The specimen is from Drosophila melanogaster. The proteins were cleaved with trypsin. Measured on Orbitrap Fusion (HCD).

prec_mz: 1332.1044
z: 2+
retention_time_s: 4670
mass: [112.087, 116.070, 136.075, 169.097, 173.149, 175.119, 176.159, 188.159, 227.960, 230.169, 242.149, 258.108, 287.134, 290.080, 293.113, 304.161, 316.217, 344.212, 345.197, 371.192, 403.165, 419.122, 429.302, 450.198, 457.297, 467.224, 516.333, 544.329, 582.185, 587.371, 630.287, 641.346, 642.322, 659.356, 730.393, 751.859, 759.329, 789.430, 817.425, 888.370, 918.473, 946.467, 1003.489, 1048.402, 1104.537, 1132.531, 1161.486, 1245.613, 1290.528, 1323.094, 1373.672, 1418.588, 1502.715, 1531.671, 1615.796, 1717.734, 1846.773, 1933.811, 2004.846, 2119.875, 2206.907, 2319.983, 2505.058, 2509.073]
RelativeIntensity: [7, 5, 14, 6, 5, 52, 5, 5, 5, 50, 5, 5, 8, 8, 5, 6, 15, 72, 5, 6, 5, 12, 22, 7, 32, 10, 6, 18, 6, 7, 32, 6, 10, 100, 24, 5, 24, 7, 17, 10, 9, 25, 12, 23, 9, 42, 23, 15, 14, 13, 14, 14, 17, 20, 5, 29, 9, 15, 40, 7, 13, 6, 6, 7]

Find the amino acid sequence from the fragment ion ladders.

Precursor m/z = 1332.1044, charge = 2+, neutral mass = 2662.194 Da.

Take water plus a proton (19.018) as the start and read the y series from the C-terminus:
y1 175.119: +156.101 = R
y2 304.161: +129.042 = E
y3 467.224: +163.063 = Y
y4 630.287: +163.063 = Y
y5 759.329: +129.042 = E
y6 888.370: +129.041 = E
y7 1048.402: +160.032 = C(+57.02)
y8 1161.486: +113.084 = L/I
y9 1290.528: +129.042 = E
y10 1418.588: +128.060 = Q
y11 1531.671: +113.083 = L/I
y 1717.734: +186.063 = possibly W, or A + D, or E + G (order not shown)
y 1846.773: +129.039 = E
y 1933.811: +87.038 = S
y 2004.846: +71.035 = A
y 2119.875: +115.029 = D
y 2206.907: +87.032 = S
y 2319.983: +113.076 = L/I
The gap from the last y ion to the whole peptide (MH+) is 343.22, which corresponds to N with the terminal +229.16

Starting from a proton (1.007), the b series reads from the N-terminus:
b1 344.212: +343.205 = N with the terminal +229.16
b2 457.297: +113.085 = L/I
b3 544.329: +87.032 = S
b4 659.356: +115.027 = D
b5 730.393: +71.037 = A
b6 817.425: +87.032 = S
b7 946.467: +129.042 = E
b8 1003.489: +57.022 = G
b9 1132.531: +129.042 = E
b10 1245.613: +113.082 = L/I
b11 1373.672: +128.059 = Q
b12 1502.715: +129.043 = E
b13 1615.796: +113.081 = L/I

matched_peptide = [TMT6plex]-NLSDASEGELQEIC[Carbamidomethyl]EEYYER; calculated_mass = 2662.191 Da. The steps do not tell L from I, so the letters chosen there are not shown by the ladders.

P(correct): 99%
Annotation: immonium R-17 (112.087), immonium Y (136.075), y1 (175.119), cleaved tag (230.169), int. LQ (242.149), int. QE (258.108), y2-17 (287.134), int. C[Carbamidomethyl]E (290.080), int. EY (293.113), y2 (304.161), a1 (316.217), b1 (344.212), int. ELQ (371.192), int. EIC[Carbamidomethyl] (403.165), int. C[Carbamidomethyl]EE (419.122), a2 (429.302), y3-17 (450.198), b2 (457.297), y3 (467.224), a3 (516.333), b3 (544.329), int. C[Carbamidomethyl]EEY (582.185), y4 (630.287), b4-18 (641.346), b4-17 (642.322), b4 (659.356), b5 (730.393), y5 (759.329), a6 (789.430), b6 (817.425), y6 (888.370), a7 (918.473), b7 (946.467), b8 (1003.489), y7 (1048.402), a9 (1104.537), b9 (1132.531), y8 (1161.486), b10 (1245.613), y9 (1290.528), prec-18^2+ (1323.094), b11 (1373.672), y10 (1418.588), b12 (1502.715), y11 (1531.671), b13 (1615.796), y13 (1717.734), y14 (1846.773), y15 (1933.811), y16 (2004.846), y17 (2119.875), y18 (2206.907), y19 (2319.983)